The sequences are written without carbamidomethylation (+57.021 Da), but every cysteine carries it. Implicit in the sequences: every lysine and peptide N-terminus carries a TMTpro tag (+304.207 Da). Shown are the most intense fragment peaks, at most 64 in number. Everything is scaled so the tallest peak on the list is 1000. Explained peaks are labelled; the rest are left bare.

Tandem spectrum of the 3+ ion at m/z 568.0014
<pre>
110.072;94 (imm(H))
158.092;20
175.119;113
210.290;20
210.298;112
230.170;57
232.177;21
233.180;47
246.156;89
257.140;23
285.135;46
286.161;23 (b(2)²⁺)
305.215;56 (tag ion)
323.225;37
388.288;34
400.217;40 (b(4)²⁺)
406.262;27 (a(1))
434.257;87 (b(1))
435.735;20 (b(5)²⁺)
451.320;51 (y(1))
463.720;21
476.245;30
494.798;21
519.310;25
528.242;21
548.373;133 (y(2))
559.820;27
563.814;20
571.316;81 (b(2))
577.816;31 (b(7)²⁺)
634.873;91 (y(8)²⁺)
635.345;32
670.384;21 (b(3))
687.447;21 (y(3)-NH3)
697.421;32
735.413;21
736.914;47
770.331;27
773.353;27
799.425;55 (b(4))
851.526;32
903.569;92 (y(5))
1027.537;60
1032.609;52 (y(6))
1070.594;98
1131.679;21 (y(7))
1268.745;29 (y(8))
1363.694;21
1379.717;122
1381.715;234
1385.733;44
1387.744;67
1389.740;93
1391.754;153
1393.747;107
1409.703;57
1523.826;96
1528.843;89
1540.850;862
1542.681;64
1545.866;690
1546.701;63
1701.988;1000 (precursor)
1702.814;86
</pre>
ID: EHVEAQRPK
Conf.: 99%
Elemental formula: C62[13C]14H126N18[15N]4O21
Calculated mass: 1700.9819 Da
Precursor error: +0.3 ppm
Explained intensity: 34%
Protein: Tripartite motif-containing protein 47 (TRIM47, A0A9F2R6U2)
Location: 219-227
Protein's organism: Python bivittatus

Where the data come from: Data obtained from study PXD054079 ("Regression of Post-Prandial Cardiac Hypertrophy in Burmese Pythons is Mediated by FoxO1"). Organism: Python bivittatus. Experimental condition: material: heart ventricle tissue; mixed: pooled feeding timepoints (TMT multiplex). The proteins underwent trypsin digestion. The instrument used was Q Exactive HF-X. Processing: isotope clusters collapsed and converted to charge 1; other peaks left as measured.